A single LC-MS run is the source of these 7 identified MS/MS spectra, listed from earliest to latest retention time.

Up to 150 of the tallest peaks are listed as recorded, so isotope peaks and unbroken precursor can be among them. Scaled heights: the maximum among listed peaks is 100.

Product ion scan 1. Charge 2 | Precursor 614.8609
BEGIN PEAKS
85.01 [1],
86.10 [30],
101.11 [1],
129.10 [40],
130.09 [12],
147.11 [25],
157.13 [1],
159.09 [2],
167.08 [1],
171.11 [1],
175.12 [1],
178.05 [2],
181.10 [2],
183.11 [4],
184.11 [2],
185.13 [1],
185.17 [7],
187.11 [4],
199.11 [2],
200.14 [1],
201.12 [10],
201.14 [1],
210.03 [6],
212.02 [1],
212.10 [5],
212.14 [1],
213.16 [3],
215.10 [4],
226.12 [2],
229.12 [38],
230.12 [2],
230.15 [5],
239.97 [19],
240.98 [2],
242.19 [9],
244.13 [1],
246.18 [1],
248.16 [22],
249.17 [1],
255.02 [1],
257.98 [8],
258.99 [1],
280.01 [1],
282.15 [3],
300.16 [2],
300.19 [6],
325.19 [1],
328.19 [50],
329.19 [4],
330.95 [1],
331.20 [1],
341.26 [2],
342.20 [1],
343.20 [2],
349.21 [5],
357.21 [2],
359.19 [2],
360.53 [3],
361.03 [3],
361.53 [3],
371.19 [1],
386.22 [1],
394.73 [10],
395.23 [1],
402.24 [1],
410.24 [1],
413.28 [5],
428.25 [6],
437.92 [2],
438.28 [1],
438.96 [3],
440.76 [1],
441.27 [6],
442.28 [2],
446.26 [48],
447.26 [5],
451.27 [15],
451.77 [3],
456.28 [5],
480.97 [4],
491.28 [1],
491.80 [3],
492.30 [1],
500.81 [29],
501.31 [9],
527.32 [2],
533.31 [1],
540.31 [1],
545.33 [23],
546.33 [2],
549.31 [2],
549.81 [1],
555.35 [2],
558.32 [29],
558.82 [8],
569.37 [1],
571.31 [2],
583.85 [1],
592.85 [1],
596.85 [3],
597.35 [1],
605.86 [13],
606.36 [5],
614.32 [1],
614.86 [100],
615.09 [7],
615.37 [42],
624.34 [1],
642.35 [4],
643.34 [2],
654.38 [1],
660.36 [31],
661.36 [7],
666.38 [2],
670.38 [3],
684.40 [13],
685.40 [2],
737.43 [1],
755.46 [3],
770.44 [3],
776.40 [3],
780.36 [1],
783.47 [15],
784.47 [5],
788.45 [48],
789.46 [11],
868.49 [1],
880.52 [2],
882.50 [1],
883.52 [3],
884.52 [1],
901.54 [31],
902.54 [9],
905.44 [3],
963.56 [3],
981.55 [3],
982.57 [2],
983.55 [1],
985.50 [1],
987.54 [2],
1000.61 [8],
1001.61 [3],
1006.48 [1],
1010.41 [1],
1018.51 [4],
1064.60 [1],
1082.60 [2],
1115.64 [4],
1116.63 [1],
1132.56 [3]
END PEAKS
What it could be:
- LDVLKDVPTTK, probability 0.99
Mods: none
Order taken from the database: none
What each peak is: 147.11 [y1+]; 248.16 [y2+]; 349.21 [y3+]; 446.26 [y4+]; 545.33 [y5+]; 660.36 [y6+]; 788.45 [y7+]; 394.73 [y7++]; 901.54 [y8+]; 451.27 [y8++]; 1000.61 [y9+]; 500.81 [y9++]; 1115.64 [y10+]; 558.32 [y10++]; 229.12 [b2+]; 328.19 [b3+]; 441.27 [b4+]; 569.37 [b5+]; 684.40 [b6+]; 783.47 [b7+]; 880.52 [b8+]; 440.76 [b8++]; 491.28 [b9++]; 129.10 [y1-H2O+]; 130.09 [y1-NH3+]; 230.15 [y2-H2O+]; 331.20 [y3-H2O+]; 428.25 [y4-H2O+]; 527.32 [y5-H2O+]; 642.35 [y6-H2O+]; 643.34 [y6-NH3+]; 770.44 [y7-H2O+]; 386.22 [y7-NH3++]; 883.52 [y8-H2O+]; 491.80 [y9-H2O++]; 492.30 [y9-NH3++]; 549.31 [y10-H2O++]; 666.38 [b6-H2O+]; 963.56 [b9-H2O+]; 1064.60 [b10-H2O+]; 201.12 [a2+]; 300.19 [a3+]; 413.28 [a4+]; 605.86 [parent-H2O++]; 614.86 [parent++]; 171.11 [internal PT-CO]; 181.10 [internal PT-H2O]; 185.17 [internal VL-CO]; 187.11 [internal DV-CO]; 199.11 [internal PT]; 213.16 [internal VL]; 215.10 [internal DV]; 242.19 [internal LK]; 244.13 [internal KD]; 282.15 [internal PTT-H2O]; 300.16 [internal PTT]; 341.26 [internal VLK]; 343.20 [internal KDV]; 357.21 [internal LKD]; 456.28 [internal DVLK]; 86.10 [immonium L/I]; 101.11 [immonium K]; 230.12 [b2+ M+1]; 249.17 [y2+ M+1]; 329.19 [b3+ M+1]; 395.23 [y7++ M+1]; 442.28 [b4+ M+1]; 447.26 [y4+ M+1]; 451.77 [y8++ M+1]; 501.31 [y9++ M+1]; 546.33 [y5+ M+1]; 558.82 [y10++ M+1]; 606.36 [parent-H2O++ M+1]; 615.37 [parent++ M+1]; 661.36 [y6+ M+1]; 685.40 [b6+ M+1]; 784.47 [b7+ M+1]; 789.46 [y7+ M+1]; 884.52 [y8-H2O+ M+1]; 902.54 [y8+ M+1]; 1001.61 [y9+ M+1]

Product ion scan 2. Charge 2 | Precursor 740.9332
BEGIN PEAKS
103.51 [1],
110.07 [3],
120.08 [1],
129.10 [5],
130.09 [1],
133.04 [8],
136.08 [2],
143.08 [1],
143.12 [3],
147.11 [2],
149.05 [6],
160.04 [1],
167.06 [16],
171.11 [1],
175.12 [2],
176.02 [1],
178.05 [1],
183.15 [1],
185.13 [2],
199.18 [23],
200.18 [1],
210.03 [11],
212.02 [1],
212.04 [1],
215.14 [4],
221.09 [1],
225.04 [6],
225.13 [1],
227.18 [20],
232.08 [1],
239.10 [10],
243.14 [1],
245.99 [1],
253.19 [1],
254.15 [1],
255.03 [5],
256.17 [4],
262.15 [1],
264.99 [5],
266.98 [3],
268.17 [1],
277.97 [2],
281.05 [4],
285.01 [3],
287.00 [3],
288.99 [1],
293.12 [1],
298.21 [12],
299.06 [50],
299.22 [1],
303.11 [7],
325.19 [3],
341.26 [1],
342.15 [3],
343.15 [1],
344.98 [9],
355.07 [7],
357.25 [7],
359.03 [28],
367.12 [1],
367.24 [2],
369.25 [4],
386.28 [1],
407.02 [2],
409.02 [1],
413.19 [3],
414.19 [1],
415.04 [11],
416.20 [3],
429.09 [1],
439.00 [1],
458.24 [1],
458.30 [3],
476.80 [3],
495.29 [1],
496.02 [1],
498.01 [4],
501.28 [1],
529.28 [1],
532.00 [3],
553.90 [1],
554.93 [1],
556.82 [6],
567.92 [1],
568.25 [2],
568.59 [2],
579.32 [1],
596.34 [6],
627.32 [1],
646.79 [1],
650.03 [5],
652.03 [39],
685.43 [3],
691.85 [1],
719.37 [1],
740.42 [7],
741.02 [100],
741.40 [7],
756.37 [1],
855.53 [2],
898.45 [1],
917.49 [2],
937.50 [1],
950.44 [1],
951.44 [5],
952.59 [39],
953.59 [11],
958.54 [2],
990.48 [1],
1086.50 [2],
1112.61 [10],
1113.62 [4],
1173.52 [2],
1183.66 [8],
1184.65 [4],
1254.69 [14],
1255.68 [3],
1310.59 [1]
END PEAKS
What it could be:
- ILAAC(cam)PGLNLTPLK, probability 0.99
Mods: carbamidomethylation on C5
Order taken from the database: G7-L8, N9-L10, P12-L13
What each peak is: 147.11 [y1+]; 357.25 [y3+]; 458.30 [y4+]; 685.43 [y6+]; 855.53 [y8+]; 952.59 [y9+]; 476.80 [y9++]; 1112.61 [y10+]; 556.82 [y10++]; 1183.66 [y11+]; 1254.69 [y12+]; 227.18 [b2+]; 298.21 [b3+]; 369.25 [b4+]; 529.28 [b5+]; 129.10 [y1-H2O+]; 130.09 [y1-NH3+]; 199.18 [a2+]; 341.26 [a4+]; 256.17 [internal LAA]; 268.17 [internal PGL]; 303.11 [internal AAC(cam)]; 416.20 [internal LAAC(cam)]; 495.29 [internal PGLNL]; 596.34 [internal PGLNLT]; 133.04 [immonium C(cam)]; 200.18 [a2+ M+1]; 299.22 [b3+ M+1]; 953.59 [y9+ M+1]; 1113.62 [y10+ M+1]

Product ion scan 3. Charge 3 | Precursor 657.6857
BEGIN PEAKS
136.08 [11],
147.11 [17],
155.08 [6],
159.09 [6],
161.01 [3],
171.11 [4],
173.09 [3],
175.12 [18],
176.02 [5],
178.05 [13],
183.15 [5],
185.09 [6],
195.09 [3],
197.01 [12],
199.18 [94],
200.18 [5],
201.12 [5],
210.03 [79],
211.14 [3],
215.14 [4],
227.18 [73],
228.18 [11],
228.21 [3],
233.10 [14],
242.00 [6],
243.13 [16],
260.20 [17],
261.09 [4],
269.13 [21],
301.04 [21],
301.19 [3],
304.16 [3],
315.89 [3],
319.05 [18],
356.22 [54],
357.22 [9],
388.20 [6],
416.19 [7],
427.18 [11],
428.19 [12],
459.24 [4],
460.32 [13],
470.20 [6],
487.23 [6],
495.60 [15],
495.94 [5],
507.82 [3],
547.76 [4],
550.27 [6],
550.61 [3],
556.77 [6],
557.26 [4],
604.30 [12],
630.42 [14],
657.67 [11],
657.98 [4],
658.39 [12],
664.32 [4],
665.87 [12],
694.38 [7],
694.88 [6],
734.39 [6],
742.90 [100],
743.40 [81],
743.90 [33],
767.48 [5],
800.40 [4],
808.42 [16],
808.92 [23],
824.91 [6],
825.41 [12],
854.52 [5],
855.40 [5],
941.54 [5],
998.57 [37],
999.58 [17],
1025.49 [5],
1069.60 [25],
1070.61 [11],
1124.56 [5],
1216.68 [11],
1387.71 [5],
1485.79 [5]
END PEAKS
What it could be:
- LLEMPGNFAGSSHGISILK, probability 0.99
Mods: none
Order taken from the database: G14-I15, S16-I17
What each peak is: 147.11 [y1+]; 260.20 [y2+]; 460.32 [y4+]; 630.42 [y6+]; 767.48 [y7+]; 854.52 [y8+]; 941.54 [y9+]; 998.57 [y10+]; 1069.60 [y11+]; 1216.68 [y12+]; 665.87 [y13++]; 1387.71 [y14+]; 694.38 [y14++]; 742.90 [y15++]; 808.42 [y16++]; 227.18 [b2+]; 356.22 [b3+]; 734.39 [y15-NH3++]; 199.18 [a2+]; 155.08 [internal PG]; 171.11 [internal GI]; 195.09 [internal HG]; 201.12 [internal IS]; 215.14 [internal LE-CO]; 233.10 [internal EM-CO]; 243.13 [internal LE]; 261.09 [internal EM]; 269.13 [internal PGN]; 416.19 [internal PGNF]; 487.23 [internal PGNFA]; 200.18 [a2+ M+1]; 228.18 [b2+ M+1]; 357.22 [b3+ M+1]; 694.88 [y14++ M+1]; 743.40 [y15++ M+1]; 743.90 [y15++ M+2]; 808.92 [y16++ M+1]; 999.58 [y10+ M+1]; 1070.61 [y11+ M+1]

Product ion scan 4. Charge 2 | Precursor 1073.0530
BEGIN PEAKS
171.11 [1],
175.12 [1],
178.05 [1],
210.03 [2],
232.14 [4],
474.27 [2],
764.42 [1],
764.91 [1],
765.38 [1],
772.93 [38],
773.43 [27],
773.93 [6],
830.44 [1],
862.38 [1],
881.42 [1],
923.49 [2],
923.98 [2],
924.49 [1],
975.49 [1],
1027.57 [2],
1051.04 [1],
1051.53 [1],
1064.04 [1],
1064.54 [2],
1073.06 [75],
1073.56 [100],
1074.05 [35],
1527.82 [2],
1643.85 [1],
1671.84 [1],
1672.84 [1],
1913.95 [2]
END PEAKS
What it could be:
- VAEWDPYTRPILTEIEGR, probability 0.90
Mods: none
Order taken from the database: V1-A2, P6-R9, P10-E14, I15-E16
What each peak is: 175.12 [y1+]; 232.14 [y2+]; 474.27 [y4+]; 1027.57 [y9+]; 772.93 [y13++]; 830.44 [y14++]; 923.49 [y15++]; 171.11 [b2+]; 1671.84 [b14+]; 1913.95 [b16+]; 1527.82 [y13-NH3+]; 1643.85 [a14+]; 1064.04 [parent-H2O++]; 1064.54 [parent-NH3++]; 1073.06 [parent++]; 773.43 [y13++ M+1]; 773.93 [y13++ M+2]; 923.98 [y15++ M+1]; 924.49 [y15++ M+2]; 1073.56 [parent++ M+1]; 1074.05 [parent++ M+2]; 1672.84 [b14+ M+1]

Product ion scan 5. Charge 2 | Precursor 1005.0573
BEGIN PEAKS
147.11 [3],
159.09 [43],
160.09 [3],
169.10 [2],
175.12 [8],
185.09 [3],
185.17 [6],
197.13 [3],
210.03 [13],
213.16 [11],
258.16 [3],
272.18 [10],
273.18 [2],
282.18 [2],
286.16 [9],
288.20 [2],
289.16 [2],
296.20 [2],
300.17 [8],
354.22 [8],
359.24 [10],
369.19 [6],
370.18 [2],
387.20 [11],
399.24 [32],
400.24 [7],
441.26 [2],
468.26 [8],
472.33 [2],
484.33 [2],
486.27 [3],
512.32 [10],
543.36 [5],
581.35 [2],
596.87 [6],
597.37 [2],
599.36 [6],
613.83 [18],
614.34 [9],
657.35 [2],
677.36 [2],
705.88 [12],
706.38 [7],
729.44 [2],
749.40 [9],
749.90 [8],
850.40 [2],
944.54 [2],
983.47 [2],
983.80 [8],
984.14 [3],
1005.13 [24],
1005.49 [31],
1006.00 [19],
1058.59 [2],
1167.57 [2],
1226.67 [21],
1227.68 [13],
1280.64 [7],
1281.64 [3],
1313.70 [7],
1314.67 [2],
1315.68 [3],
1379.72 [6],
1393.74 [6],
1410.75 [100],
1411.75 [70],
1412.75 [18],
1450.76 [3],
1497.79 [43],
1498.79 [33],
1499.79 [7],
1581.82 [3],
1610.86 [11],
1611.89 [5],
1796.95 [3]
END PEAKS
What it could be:
- IVWLSPSPANNTWAIALR, probability 0.99
Mods: none
Order taken from the database: I1-V2, P8-A9, N11-T12
What each peak is: 175.12 [y1+]; 288.20 [y2+]; 359.24 [y3+]; 472.33 [y4+]; 543.36 [y5+]; 729.44 [y6+]; 944.54 [y8+]; 1058.59 [y9+]; 1226.67 [y11+]; 613.83 [y11++]; 1313.70 [y12+]; 657.35 [y12++]; 1410.75 [y13+]; 705.88 [y13++]; 1497.79 [y14+]; 749.40 [y14++]; 1610.86 [y15+]; 1796.95 [y16+]; 213.16 [b2+]; 399.24 [b3+]; 512.32 [b4+]; 599.36 [b5+]; 1393.74 [y13-NH3+]; 581.35 [b5-H2O+]; 185.17 [a2+]; 169.10 [internal PA]; 185.09 [internal SP]; 258.16 [internal VW-CO]; 272.18 [internal WL-CO]; 286.16 [internal VW]; 300.17 [internal WL]; 369.19 [internal WLS-H2O]; 387.20 [internal WLS]; 486.27 [internal VWLS]; 159.09 [immonium W]; 160.09 [immonium W M+1]; 273.18 [internal WL-CO M+1]; 400.24 [b3+ M+1]; 614.34 [y11++ M+1]; 706.38 [y13++ M+1]; 749.90 [y14++ M+1]; 1227.68 [y11+ M+1]; 1411.75 [y13+ M+1]; 1498.79 [y14+ M+1]; 1499.79 [y14+ M+2]

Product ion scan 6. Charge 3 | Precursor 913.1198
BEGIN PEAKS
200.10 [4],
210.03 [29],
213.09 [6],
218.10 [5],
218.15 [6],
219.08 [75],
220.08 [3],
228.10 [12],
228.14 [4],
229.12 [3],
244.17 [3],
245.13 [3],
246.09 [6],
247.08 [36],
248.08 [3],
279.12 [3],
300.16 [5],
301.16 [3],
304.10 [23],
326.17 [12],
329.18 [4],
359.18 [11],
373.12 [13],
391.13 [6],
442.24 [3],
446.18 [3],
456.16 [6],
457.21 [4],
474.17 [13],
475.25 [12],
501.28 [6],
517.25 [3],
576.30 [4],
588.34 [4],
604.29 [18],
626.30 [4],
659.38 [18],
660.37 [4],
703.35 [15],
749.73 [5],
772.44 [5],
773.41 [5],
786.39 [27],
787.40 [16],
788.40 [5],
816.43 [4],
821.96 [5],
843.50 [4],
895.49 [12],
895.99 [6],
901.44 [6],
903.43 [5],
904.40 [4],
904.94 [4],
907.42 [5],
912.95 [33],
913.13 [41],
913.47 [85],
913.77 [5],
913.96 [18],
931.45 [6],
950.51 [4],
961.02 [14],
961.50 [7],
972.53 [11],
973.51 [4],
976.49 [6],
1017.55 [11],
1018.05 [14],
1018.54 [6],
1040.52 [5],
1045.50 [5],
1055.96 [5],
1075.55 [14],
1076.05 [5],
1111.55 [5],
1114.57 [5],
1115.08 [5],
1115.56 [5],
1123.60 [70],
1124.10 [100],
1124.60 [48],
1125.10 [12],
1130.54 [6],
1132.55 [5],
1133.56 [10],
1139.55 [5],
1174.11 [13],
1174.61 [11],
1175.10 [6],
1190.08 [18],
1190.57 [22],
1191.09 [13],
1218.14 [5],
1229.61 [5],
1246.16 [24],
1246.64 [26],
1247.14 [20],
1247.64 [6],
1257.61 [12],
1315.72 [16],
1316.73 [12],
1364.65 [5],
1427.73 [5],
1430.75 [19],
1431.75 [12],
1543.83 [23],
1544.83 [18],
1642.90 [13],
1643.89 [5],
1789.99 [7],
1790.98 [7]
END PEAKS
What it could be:
- DMGSTPDLMFVIDTNKEAIAIQEAK, probability 0.99
Mods: none
Order taken from the database: D1-M2, P6-D7, T14-K16, A18-I19, Q22-E23, A24-K25
What each peak is: 218.15 [y2+]; 475.25 [y4+]; 588.34 [y5+]; 659.38 [y6+]; 843.50 [y8+]; 972.53 [y9+]; 1315.72 [y12+]; 1430.75 [y13+]; 1543.83 [y14+]; 1642.90 [y15+]; 821.96 [y15++]; 1789.99 [y16+]; 895.49 [y16++]; 961.02 [y17++]; 1017.55 [y18++]; 1123.60 [y20++]; 1174.11 [y21++]; 1246.16 [y23++]; 247.08 [b2+]; 304.10 [b3+]; 391.13 [b4+]; 329.18 [y3-H2O+]; 1114.57 [y20-H2O++]; 373.12 [b4-H2O+]; 474.17 [b5-H2O+]; 219.08 [a2+]; 913.13 [parent+++]; 213.09 [internal PD]; 229.12 [internal DL]; 245.13 [internal LM]; 279.12 [internal MF]; 326.17 [internal PDL]; 457.21 [internal PDLM]; 604.29 [internal PDLMF]; 703.35 [internal PDLMFV]; 220.08 [a2+ M+1]; 248.08 [b2+ M+1]; 895.99 [y16++ M+1]; 913.47 [parent+++ M+1]; 1018.05 [y18++ M+1]; 1018.54 [y18++ M+2]; 1115.08 [y20-H2O++ M+1]; 1124.10 [y20++ M+1]; 1124.60 [y20++ M+2]; 1125.10 [y20++ M+3]; 1174.61 [y21++ M+1]; 1175.10 [y21++ M+2]; 1316.73 [y12+ M+1]; 1431.75 [y13+ M+1]; 1544.83 [y14+ M+1]; 1790.98 [y16+ M+1]

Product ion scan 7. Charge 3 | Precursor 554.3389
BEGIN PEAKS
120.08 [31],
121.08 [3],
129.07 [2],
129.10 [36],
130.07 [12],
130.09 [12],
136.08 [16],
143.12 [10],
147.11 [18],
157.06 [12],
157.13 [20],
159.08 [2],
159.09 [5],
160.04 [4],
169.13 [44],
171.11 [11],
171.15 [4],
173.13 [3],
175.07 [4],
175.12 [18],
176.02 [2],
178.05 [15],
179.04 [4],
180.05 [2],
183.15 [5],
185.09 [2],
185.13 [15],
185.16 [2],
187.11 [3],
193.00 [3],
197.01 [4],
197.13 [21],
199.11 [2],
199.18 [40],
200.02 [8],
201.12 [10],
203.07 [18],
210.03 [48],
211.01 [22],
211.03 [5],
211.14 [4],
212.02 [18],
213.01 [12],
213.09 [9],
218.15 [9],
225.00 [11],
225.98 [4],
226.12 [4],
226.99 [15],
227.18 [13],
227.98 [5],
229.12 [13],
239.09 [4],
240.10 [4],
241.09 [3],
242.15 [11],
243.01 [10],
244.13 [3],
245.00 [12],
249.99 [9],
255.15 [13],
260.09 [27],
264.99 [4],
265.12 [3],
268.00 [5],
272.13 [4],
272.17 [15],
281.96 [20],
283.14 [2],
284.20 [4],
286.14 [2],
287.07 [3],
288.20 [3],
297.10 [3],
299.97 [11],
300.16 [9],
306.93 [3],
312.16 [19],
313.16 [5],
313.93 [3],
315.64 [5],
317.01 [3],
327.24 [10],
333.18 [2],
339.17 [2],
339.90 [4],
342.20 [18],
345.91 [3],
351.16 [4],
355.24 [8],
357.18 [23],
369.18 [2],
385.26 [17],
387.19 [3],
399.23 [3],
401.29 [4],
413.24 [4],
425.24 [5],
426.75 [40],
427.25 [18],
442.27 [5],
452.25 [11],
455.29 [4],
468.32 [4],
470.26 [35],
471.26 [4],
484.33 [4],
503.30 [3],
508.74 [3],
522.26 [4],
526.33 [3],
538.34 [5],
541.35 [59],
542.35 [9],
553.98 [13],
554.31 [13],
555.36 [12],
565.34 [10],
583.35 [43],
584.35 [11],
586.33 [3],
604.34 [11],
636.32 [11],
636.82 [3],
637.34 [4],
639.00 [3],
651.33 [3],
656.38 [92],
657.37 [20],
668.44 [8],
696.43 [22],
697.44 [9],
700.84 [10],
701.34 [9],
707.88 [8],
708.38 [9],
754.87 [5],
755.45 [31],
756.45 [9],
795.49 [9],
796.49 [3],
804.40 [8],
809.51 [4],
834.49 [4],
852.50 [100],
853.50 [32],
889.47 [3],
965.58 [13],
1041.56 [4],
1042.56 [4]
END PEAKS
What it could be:
- LIDLAGILPVDGVLPR, probability 0.99
Mods: none
Order taken from the database: none
What each peak is: 175.12 [y1+]; 272.17 [y2+]; 385.26 [y3+]; 484.33 [y4+]; 541.35 [y5+]; 656.38 [y6+]; 755.45 [y7+]; 852.50 [y8+]; 426.75 [y8++]; 965.58 [y9+]; 227.18 [b2+]; 342.20 [b3+]; 455.29 [b4+]; 526.33 [b5+]; 583.35 [b6+]; 696.43 [b7+]; 809.51 [b8+]; 255.15 [y2-NH3+]; 834.49 [y8-H2O+]; 565.34 [b6-H2O+]; 199.18 [a2+]; 555.36 [a6+]; 242.15 [internal LAG]; 272.13 [internal VDG]; 284.20 [internal GIL]; 300.16 [internal DLA]; 312.16 [internal PVD]; 355.24 [internal LAGI]; 357.18 [internal DLAG]; 369.18 [internal PVDG]; 413.24 [internal IDLA]; 425.24 [internal LPVD]; 313.16 [internal PVD M+1]; 542.35 [y5+ M+1]; 584.35 [b6+ M+1]; 657.37 [y6+ M+1]; 697.44 [b7+ M+1]; 756.45 [y7+ M+1]; 853.50 [y8+ M+1]
Further peaks fit a co-eluting peptide: SDGVPTYMHAVVVDDHDMGVTHIIR, charge 5, m/z 553.67; its peaks: 203.07 [b2+]; 260.09 [b3+]; 288.20 [y2+]; 401.29 [y3+]; 795.49 [y7+]; 1041.56 [y9+]

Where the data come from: The peptides result from digestion with trypsin. MS/MS acquired on Q Exactive.